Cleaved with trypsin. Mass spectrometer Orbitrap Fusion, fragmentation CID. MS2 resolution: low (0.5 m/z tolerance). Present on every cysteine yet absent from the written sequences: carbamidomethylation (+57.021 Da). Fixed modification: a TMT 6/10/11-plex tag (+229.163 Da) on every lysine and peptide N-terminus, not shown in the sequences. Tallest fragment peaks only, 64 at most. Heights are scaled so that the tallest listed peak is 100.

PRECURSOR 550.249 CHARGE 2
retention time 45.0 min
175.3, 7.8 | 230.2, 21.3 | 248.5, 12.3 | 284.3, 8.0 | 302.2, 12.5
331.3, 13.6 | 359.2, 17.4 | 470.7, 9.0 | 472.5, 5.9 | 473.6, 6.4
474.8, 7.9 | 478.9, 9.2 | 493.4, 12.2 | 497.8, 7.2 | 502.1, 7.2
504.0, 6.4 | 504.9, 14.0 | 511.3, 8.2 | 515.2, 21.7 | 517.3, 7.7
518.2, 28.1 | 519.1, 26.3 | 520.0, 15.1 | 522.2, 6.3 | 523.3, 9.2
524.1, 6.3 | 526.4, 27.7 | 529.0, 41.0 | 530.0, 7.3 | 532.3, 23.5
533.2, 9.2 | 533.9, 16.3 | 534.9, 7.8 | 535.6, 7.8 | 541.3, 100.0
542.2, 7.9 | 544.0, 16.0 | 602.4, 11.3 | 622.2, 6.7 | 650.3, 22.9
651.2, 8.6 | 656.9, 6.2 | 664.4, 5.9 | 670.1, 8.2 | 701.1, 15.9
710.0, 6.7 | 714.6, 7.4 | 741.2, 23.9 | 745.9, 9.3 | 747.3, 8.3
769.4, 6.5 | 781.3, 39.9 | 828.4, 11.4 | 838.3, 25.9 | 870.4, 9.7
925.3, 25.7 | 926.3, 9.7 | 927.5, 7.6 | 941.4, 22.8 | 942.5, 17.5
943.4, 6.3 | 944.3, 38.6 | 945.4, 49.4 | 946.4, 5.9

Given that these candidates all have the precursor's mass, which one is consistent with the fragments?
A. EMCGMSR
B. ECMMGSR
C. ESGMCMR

B (ECMMGSR).

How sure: very strong, 98%
Identified fragments:
741.2: y6
359.2: b1
650.3: b3
781.3: b4
838.3: b5
925.3: b6
502.1: b2-NH3
331.3: a1
622.2: a3
541.3: precursor-H2O²⁺
651.2: b3 isotope
926.3: b6 isotope